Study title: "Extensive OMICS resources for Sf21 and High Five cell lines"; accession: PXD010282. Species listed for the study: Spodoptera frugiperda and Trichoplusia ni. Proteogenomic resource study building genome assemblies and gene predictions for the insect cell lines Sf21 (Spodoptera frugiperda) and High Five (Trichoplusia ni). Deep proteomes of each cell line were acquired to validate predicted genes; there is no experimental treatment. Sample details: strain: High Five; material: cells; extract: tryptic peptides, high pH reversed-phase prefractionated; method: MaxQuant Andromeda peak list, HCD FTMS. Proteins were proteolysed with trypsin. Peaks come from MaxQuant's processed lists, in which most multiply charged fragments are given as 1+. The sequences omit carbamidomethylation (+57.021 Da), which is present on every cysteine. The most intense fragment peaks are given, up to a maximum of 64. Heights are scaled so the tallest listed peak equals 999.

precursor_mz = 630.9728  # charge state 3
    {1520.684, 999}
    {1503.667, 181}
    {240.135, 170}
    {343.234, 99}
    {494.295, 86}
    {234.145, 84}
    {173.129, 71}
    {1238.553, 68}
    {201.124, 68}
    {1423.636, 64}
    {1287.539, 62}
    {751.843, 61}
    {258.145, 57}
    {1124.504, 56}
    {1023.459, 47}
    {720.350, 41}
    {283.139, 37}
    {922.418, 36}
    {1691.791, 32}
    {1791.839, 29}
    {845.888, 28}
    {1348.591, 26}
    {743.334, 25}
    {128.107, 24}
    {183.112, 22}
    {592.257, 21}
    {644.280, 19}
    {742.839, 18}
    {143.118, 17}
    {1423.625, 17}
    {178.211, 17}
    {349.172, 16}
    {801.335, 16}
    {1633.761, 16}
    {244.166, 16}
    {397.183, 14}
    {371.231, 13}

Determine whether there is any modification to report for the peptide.
No, there is none to report.

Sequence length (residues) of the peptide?
It has 18 residues.

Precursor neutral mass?
1889.897 Da, obtained as 3 × (m/z − 1.00728).

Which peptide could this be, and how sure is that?
VTGLPGQNTTSDKNEDSK
Certainty: very strong

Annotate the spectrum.
173.129	a2
183.112	b2-H2O
201.124	b2
234.145	y2
240.135	b3-H2O
258.145	b3
283.139	int. PGQ
343.234	a4
349.172	y3
371.231	b4
397.183	int. PGQN
592.257	y5
720.350	y6
751.843	y14-H2O++
845.888	y16++
922.418	y8
1023.459	y9
1124.504	y10
1238.553	y11
1348.591	y12-H2O
1423.625	y13
1503.667	y14-NH3
1520.684	y14
1633.761	y15
1791.839	y17

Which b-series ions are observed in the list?
b2, b3 and b4.